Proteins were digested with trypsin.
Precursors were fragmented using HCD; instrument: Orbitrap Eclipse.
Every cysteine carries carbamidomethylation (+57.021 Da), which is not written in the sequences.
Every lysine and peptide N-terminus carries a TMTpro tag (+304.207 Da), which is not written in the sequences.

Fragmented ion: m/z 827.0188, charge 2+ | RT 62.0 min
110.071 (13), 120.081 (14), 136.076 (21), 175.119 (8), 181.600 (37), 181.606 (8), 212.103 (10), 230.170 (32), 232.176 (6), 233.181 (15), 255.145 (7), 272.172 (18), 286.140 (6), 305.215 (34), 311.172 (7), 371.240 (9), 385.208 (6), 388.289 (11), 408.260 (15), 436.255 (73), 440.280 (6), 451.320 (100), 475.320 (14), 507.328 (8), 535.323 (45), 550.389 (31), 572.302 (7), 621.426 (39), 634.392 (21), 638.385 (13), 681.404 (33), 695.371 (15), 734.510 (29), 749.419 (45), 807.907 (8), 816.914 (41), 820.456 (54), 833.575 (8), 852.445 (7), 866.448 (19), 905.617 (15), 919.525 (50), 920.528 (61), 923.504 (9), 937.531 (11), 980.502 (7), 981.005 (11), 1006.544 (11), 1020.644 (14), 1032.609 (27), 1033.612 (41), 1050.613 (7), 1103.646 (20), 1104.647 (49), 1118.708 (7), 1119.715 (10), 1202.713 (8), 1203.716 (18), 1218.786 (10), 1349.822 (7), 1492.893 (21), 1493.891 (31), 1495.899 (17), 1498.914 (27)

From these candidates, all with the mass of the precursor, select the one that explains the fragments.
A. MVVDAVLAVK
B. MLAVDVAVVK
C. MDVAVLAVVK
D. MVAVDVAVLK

It's A: MVVDAVLAVK. Matches (b and y ions) = 15 for A, 5 for B, 7 for C and 9 for D.

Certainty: firm, 99%
Identified fragments:
451.320: y1
436.255: b1
820.456: b5
919.525: b6
749.419: b4
535.323: b2
621.426: y3
305.215: cleaved tag
550.389: y2
734.510: y4
1032.609: b7
634.392: b3
1103.646: b8
408.260: a1
1119.715: y8 13C
507.328: a2
833.575: y5
1202.713: b9
1118.708: y8
286.140: internal VDA
385.208: internal VVDA